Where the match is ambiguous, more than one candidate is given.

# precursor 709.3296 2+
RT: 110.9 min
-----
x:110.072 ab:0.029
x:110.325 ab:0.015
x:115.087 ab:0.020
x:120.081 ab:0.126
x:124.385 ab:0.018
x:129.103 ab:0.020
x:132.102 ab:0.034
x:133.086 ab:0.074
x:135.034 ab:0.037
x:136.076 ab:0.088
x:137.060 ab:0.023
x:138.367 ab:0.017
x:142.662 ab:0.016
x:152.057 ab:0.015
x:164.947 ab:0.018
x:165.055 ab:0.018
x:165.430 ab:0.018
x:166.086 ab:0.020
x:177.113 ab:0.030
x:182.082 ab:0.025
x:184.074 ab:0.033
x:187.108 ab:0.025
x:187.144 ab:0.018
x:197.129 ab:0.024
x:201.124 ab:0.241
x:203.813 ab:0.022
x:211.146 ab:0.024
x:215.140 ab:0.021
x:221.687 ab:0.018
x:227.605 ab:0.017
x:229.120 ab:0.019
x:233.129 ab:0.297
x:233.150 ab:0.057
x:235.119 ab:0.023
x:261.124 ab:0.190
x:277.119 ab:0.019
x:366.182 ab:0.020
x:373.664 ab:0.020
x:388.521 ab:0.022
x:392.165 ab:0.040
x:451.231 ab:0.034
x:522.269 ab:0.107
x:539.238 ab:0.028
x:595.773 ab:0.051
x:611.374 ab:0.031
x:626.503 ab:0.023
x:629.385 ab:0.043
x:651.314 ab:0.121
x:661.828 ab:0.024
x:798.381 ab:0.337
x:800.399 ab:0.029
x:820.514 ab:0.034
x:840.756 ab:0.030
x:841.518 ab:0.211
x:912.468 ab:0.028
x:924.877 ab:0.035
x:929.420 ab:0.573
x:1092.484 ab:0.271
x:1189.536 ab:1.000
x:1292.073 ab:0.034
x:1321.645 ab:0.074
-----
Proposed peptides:
1. DIPYMFEAREF: 0.99
PTMs: none
Formula: C66H92N14O19S
Calculated monoisotopic mass: 1416.6384 Da
Precursor error: +4.4 ppm
Intensity explained: 72%
Cleavages seen: 8 of 10
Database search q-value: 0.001
Neutral mass: 1416.645 Da
Order not fixed by the main ion series: D1-I2, R9-E10
What each peak is: imm(F) 120.081, imm(Y) 136.076, y1 166.086, a2 201.124, IP internal 211.146, b2 229.120, PY-CO internal 233.129, PY internal 261.124, y2-H2O 277.119, PYM internal 392.165, y3 451.231, y4 522.269, PYMF internal 539.238, y5 651.314, y6 798.381, y7 929.420, y8 1092.484, y9 1189.536

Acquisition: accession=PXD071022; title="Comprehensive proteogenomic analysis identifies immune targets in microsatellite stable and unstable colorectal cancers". The origin of the sample is Homo sapiens. Sample details: material: primary tumor tissue (colon); clinical group: colorectal adenocarcinoma; extract: HLA class I peptides (W6/32 immunoprecipitation). A protease was not used on the sample before the peptides were measured. The data come from Orbitrap Ascend.